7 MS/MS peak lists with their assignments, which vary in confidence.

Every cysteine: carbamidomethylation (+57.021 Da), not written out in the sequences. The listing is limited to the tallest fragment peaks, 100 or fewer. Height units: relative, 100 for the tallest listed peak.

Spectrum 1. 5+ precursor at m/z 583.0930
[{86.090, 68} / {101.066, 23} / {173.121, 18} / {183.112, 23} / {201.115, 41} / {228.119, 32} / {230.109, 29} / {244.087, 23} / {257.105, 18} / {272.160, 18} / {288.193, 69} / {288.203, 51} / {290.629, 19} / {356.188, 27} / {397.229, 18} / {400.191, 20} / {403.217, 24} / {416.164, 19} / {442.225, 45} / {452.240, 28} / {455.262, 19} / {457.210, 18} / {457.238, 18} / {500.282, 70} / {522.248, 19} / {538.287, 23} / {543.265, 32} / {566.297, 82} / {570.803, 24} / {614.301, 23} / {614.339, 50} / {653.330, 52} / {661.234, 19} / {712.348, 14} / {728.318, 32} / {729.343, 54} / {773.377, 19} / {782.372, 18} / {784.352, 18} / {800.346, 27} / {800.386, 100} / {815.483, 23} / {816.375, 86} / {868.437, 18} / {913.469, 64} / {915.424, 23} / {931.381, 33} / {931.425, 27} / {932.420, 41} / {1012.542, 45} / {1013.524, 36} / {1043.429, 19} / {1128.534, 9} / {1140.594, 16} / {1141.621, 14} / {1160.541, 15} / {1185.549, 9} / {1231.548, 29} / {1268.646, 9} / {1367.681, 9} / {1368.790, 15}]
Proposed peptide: KPSETQELVQQVLSLATQDSDNPDLR (confidence 99%)
Matched intensity: 41%
Bonds covered: 13 of 25
Neutral mass: 2910.429 Da
What each peak is: 272.160 is internal SLA, 288.203 is y2+, 442.225 is b4+, 455.262 is internal VQQV, 457.210 is y8-H2O++, 457.238 is b8++, 500.282 is y4+, 570.803 is b10++, 653.330 is b6-H2O+, 729.343 is y6+, 782.372 is b7-H2O+, 800.386 is b7+, 816.375 is y7+, 913.469 is b8+, 931.425 is y8+, 1012.542 is b9+, 1140.594 is b10+, 1160.541 is y10+, 1231.548 is y11+, 1268.646 is b11+

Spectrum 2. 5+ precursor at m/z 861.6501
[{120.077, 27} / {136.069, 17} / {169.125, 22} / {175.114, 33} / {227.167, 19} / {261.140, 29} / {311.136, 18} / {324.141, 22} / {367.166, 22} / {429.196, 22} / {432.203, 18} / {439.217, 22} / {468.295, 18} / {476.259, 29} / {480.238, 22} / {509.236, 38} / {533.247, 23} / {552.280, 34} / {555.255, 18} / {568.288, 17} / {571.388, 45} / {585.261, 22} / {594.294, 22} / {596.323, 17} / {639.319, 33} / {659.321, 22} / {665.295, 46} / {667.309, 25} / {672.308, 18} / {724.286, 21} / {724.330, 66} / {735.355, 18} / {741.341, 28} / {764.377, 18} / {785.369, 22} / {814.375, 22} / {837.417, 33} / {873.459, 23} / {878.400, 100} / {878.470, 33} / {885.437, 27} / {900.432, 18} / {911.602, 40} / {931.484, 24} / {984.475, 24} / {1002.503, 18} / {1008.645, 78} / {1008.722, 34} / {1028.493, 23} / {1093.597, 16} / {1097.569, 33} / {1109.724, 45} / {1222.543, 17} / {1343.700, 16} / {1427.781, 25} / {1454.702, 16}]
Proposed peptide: TRYEDVNPVLLSGPEAPWRDPELLEGTCTPVQLVALIR (confidence 60%); another sequence or form (confidence 40%)
Neutral mass: 4303.214 Da
What each peak is: 324.141 is b5-H2O++, 571.388 is y5+, 665.295 is b5+, 878.400 is b7+, 911.602 is y8+, 1008.645 is y9+, 1109.724 is y10+, 1427.781 is y13+

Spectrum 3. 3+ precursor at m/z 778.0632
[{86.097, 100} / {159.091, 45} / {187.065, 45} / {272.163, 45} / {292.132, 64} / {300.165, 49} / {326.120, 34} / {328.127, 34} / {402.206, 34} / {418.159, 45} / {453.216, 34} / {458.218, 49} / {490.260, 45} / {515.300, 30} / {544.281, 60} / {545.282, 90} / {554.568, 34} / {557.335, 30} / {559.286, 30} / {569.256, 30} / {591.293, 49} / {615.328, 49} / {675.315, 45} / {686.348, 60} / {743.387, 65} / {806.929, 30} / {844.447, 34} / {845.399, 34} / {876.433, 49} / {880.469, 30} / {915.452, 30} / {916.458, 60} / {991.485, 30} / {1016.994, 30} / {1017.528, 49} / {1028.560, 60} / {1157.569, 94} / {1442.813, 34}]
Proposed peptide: ADIWSFGITAIELATGAAPYHK (confidence 90%)
Matched intensity: 36%
Bonds covered: 10 of 21
Neutral mass: 2331.168 Da
What each peak is: 86.097 is Imm-L/I, 159.091 is Imm-W, 272.163 is a3+, 544.281 is y4+, 615.328 is y5+, 686.348 is y6+, 743.387 is y7+, 806.929 is y16++, 844.447 is y8+, 880.469 is y17++, 915.452 is y9+, 991.485 is b9+, 1028.560 is y10+

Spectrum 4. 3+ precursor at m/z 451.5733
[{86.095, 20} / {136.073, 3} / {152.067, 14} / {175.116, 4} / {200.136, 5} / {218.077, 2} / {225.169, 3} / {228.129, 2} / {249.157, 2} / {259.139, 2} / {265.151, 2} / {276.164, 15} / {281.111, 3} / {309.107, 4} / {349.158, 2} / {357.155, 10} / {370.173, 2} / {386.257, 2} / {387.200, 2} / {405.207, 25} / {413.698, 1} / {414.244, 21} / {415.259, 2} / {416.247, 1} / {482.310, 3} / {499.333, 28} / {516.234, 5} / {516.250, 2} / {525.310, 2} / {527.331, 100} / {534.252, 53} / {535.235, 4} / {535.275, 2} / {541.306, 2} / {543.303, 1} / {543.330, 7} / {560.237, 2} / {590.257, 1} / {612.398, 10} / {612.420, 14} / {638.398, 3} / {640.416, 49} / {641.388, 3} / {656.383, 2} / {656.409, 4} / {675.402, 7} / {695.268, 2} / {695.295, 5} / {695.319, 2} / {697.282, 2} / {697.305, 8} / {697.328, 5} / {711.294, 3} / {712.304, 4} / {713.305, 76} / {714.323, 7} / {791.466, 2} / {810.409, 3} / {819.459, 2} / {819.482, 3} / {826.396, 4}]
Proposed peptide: IKERLQSCYR (confidence 15%); IKERIQSCYR (confidence 15%); another sequence or form (confidence 70%)
Leucine and isoleucine cannot be told apart here.
Neutral mass: 1351.698 Da
What each peak is for the first candidate: 86.095 is Imm-L/I, 357.155 is y5++, 413.698 is y6++, 414.244 is internal KER, 499.333 is a4+, 527.331 is b4+, 612.420 is a5+, 640.416 is b5+, 695.295 is y5-H2O+, 713.305 is y5+, 826.396 is y6+

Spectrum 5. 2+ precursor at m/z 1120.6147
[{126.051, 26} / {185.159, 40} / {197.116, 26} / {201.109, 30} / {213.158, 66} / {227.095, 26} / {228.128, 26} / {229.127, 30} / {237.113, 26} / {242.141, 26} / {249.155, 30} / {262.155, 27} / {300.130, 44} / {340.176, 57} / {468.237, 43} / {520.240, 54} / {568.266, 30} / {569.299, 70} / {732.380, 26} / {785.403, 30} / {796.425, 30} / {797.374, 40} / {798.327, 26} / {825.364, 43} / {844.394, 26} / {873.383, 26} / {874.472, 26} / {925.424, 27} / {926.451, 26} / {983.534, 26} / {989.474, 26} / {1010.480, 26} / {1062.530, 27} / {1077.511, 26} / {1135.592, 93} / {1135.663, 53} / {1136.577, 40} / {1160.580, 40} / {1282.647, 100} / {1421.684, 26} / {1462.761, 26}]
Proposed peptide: VLLYGLGEIFPIENIYSATK (confidence 90%)
Matched intensity: 27%
Bonds covered: 5 of 19
Neutral mass: 2239.215 Da
What each peak is: 213.158 is b2+, 520.240 is internal ENIY, 569.299 is y5+, 796.425 is y7+, 1135.592 is y10+, 1282.647 is y11+

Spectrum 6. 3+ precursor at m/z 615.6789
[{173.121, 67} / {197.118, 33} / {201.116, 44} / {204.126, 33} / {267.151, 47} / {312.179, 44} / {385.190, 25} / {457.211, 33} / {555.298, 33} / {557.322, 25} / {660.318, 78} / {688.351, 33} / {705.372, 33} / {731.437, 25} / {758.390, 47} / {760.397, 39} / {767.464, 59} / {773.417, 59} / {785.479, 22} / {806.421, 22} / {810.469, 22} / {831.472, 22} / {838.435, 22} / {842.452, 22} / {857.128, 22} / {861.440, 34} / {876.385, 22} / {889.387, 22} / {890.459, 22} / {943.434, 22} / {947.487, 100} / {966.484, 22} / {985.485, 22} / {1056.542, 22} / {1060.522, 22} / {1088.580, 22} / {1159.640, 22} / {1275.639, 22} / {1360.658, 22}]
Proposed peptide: SLTTLGLVISSLADQAAGK (confidence 90%)
Matched intensity: 27%
Bonds covered: 5 of 18
Neutral mass: 1844.015 Da
What each peak is: 660.318 is y7+, 767.464 is b8-H2O+, 773.417 is y8+, 785.479 is b8+, 842.452 is y9-H2O+, 947.487 is y10+, 1159.640 is y12+

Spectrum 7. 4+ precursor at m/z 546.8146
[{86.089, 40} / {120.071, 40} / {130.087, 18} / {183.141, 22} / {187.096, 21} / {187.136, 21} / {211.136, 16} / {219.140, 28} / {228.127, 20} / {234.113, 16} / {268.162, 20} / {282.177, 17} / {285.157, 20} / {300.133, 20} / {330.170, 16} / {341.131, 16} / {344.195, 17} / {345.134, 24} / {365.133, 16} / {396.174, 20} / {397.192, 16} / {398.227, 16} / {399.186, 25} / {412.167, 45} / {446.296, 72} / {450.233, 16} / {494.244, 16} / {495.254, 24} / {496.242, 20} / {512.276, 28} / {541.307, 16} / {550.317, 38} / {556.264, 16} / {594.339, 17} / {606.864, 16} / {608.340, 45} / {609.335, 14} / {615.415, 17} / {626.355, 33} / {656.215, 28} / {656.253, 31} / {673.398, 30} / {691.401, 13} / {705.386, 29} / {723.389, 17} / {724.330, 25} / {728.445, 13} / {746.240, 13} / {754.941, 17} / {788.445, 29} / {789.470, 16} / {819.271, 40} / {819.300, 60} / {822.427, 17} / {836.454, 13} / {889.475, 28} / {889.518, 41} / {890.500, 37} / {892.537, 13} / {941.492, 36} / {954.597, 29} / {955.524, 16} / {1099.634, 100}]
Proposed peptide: LNGQVLVFTLPLTDQVSVIK (confidence 90%)
Matched intensity: 26%
Bonds covered: 6 of 19
Neutral mass: 2183.229 Da
What each peak is: 130.087 is y1-NH3+, 285.157 is b3+, 446.296 is y4+, 495.254 is b5-NH3+, 512.276 is b5+, 541.307 is y10-H2O++, 550.317 is y10++, 606.864 is y11++, 608.340 is b6-NH3+, 788.445 is y7+, 955.524 is b9-NH3+, 1099.634 is y10+

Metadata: The sample derives from Homo sapiens. The peptides result from digestion with trypsin. Measurements were performed with TripleTOF 5600 as the instrument.